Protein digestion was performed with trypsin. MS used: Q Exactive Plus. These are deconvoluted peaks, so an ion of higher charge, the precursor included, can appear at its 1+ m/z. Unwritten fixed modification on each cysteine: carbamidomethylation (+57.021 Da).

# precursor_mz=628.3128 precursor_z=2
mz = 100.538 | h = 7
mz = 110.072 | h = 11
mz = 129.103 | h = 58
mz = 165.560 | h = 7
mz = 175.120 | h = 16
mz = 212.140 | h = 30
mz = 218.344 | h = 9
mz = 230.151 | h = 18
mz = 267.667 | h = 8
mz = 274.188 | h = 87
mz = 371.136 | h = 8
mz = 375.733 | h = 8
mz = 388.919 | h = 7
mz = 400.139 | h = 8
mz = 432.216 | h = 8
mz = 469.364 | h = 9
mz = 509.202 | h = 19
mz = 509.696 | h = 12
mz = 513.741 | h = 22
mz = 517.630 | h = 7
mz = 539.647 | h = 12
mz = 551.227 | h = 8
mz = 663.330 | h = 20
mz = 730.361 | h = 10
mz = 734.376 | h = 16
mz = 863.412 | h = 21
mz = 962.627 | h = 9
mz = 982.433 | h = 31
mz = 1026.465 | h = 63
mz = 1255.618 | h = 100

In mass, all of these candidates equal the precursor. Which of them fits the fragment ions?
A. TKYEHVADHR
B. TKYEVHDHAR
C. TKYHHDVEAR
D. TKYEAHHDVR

Answer: D
Matched fragment ions of the b and y series: 7 for A, 7 for B, 6 for C and 11 for D.

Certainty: 99%
Fragment assignments: Imm-H at 110.072; y1 at 175.120; b2-H2O at 212.140; b2 at 230.151; y2 at 274.188; y7++ at 432.216; y8++ at 513.741; y5 at 663.330; b6 at 730.361; y6 at 734.376; y7 at 863.412; b8 at 982.433; y8 at 1026.465; precursor at 1255.618